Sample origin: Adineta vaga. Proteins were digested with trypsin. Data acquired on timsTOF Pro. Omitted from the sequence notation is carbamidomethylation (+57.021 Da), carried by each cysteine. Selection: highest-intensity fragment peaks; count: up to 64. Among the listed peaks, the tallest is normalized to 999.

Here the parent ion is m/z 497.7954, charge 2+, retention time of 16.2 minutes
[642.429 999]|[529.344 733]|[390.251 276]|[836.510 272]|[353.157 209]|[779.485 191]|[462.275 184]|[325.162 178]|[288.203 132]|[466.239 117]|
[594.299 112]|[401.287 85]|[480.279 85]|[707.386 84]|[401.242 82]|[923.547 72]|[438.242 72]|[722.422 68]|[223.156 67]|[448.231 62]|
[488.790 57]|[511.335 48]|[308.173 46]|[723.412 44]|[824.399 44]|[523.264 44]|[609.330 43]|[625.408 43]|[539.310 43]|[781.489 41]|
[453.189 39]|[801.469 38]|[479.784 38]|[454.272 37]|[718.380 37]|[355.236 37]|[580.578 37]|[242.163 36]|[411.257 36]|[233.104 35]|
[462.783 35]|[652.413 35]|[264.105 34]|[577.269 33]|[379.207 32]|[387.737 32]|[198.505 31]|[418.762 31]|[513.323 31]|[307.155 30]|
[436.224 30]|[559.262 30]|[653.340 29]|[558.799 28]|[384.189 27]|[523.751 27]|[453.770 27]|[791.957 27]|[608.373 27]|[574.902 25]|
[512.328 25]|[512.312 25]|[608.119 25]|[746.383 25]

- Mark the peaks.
  288.203 is y2, 308.173 is int. GHL, 325.162 is a4, 353.157 is b4, 355.236 is int. LQI, 379.207 is int. HLQ, 390.251 is y6++, 401.287 is y3, 418.762 is y7++, 448.231 is b5-H2O, 462.275 is y8++, 466.239 is b5, 488.790 is p-H2O++, 511.335 is y4-H2O, 512.312 is y4-NH3, 529.344 is y4, 577.269 is b6-NH3, 594.299 is b6, 625.408 is y5-NH3, 642.429 is y5, 707.386 is b7, 779.485 is y6, 836.510 is y7, 923.547 is y8

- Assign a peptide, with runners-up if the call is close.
  ASGHLQILR
Confidence: confident

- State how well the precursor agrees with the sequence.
  Calculated m/z: 497.7933; error: +4.3 ppm.